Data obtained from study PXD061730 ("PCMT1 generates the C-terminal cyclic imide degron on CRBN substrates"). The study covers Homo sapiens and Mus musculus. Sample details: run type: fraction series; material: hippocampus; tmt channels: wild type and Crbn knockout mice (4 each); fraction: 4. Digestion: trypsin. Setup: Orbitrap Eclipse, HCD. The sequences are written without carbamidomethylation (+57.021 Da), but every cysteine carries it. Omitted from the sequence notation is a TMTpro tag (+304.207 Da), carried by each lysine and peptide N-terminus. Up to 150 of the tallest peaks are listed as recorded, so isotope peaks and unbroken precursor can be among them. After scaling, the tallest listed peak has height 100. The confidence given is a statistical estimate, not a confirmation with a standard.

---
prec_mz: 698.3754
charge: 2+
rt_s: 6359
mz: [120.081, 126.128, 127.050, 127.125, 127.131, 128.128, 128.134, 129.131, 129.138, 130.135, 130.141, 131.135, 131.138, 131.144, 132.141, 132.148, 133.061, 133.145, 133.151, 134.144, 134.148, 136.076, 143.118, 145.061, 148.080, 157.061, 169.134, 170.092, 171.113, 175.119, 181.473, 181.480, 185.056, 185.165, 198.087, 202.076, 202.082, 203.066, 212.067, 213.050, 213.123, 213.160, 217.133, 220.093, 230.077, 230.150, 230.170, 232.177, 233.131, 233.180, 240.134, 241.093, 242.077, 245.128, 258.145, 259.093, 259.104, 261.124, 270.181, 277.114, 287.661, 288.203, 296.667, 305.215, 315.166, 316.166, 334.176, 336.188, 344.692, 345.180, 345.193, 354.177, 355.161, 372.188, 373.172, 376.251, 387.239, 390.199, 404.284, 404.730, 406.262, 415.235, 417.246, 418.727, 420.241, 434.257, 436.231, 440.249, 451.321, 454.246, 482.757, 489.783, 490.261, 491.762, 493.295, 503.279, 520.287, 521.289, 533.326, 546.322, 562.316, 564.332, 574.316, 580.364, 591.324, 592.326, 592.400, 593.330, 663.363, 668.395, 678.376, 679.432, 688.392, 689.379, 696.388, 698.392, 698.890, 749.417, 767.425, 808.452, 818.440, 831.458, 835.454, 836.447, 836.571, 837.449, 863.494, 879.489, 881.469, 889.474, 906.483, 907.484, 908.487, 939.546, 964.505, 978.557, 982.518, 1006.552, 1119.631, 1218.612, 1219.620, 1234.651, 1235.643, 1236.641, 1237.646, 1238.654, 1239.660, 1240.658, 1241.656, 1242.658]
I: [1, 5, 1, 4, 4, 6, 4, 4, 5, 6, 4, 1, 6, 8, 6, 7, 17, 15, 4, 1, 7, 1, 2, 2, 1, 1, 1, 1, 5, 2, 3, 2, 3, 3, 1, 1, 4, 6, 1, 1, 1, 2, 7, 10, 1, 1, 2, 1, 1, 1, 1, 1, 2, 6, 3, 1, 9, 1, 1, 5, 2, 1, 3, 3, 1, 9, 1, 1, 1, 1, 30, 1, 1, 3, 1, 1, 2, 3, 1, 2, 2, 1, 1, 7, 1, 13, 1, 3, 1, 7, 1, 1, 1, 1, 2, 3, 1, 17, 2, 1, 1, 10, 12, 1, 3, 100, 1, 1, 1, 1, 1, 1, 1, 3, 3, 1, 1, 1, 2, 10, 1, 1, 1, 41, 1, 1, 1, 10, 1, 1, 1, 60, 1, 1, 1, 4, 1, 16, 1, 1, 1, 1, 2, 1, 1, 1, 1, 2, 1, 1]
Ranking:
#1 ESAPFAVIGSN, 99%
PTMs: only the fixed ones
Molecular formula: C56[13C]7H99N13[15N]2O20
Monoisotopic mass: 1394.7366 Da
Share of listed intensity explained: 77%
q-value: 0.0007
Observed mass: 1394.736 Da
Cleavage: one end was not made by the enzyme
Peak identities: 120.081 is immonium F | 126.128 is reporter | 127.050 is int GS-18 | 127.125 is reporter | 127.131 is reporter | 128.128 is reporter | 128.134 is reporter | 129.131 is reporter | 129.138 is reporter | 130.135 is reporter | 130.141 is reporter | 131.135 is reporter | 131.138 is reporter | 131.144 is reporter | 132.141 is reporter | 132.148 is reporter | 133.145 is reporter | 133.151 is reporter | 134.144 is reporter | 134.148 is reporter | 143.118 is int AV-28 | 145.061 is int GS | 171.113 is int AV | 185.165 is int VI-28 | 202.082 is y2-18 | 203.066 is y2-17 | 213.160 is int VI | 217.133 is int PF-28 | 220.093 is y2 | 240.134 is int IGS-18 | 245.128 is int PF | 258.145 is int IGS | 259.104 is y3-18 | 270.181 is int VIG | 277.114 is y3 | 305.215 is tag ion | 316.166 is int APF | 372.188 is y4-18 | 373.172 is y4-17 | 390.199 is y4 | 406.262 is a1 | 415.235 is int PFAV | 434.257 is b1 | 493.295 is a2 | 503.279 is b2-18 | 521.289 is b2 | 564.332 is a3 | 574.316 is b3-18 | 592.326 is b3 | 593.330 is b3 M+1 | 689.379 is b4 | 808.452 is a5 | 818.440 is b5-18 | 836.447 is b5 | 837.449 is b5 M+1 | 879.489 is a6 | 889.474 is b6-18 | 907.484 is b6 | 908.487 is b6 M+1 | 978.557 is a7 | 1006.552 is b7 | 1119.631 is b8